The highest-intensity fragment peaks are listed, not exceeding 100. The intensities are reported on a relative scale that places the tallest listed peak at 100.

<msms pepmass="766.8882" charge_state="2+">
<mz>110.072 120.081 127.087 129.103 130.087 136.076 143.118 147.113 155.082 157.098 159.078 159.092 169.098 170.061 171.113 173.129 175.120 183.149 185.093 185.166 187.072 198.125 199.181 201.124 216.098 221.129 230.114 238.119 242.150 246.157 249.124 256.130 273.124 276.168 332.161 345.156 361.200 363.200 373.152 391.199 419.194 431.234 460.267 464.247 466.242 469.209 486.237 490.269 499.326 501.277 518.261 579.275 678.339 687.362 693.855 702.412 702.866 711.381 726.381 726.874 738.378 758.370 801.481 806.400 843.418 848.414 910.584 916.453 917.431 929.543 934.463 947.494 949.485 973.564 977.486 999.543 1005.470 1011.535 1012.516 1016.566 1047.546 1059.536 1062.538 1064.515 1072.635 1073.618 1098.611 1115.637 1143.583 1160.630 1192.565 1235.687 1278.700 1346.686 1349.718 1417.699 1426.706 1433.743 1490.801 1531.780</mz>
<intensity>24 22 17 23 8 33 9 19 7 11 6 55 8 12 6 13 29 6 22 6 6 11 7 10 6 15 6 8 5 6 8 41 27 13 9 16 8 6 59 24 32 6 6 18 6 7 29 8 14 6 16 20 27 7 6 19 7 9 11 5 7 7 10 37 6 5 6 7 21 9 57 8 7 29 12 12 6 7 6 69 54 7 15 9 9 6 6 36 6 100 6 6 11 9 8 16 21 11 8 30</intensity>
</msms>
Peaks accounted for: 175.12 y(1) +R; 276.17 y(2) +T; 363.20 y(3) +S; 464.25 y(4) +T; 579.28 y(5) +D; 678.34 y(6) +V; 806.40 y(7) +Q; 934.46 y(8) +Q; 1047.55 y(9) +L; 1160.63 y(10) +L; 1346.69 y(11) +E(cam); 373.15 b(2) +WE(cam); 486.24 b(3) +L; 916.45 y(8)-H2O; 917.43 y(8)-NH3; 345.16 a(2); 159.09 W immonium
Best hit: WE(cam)LLQQVDTSTR
Confidence in the match: 80%
Runners-up: (cam)-WELLQQVDTSTR, 10%
Protein: Keratin, type II cytoskeletal 1 (KRT1, P04264) | Protein positions: 212-223 | Taxon: Homo sapiens

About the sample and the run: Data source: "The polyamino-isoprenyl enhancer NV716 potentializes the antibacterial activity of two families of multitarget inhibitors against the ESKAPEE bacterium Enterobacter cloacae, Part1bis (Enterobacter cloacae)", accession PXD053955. The sample under study is from Enterobacter cloacae. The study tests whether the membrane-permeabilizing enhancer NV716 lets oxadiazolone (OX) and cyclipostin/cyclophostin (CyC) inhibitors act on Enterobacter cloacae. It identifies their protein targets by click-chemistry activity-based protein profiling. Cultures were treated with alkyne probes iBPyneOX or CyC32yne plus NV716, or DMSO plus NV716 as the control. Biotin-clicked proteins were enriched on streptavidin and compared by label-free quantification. The proteins were cleaved with trypsin. Measured on Q Exactive Plus. Multiply charged fragments may be listed at their singly charged m/z, since the data were charge-deconvoluted.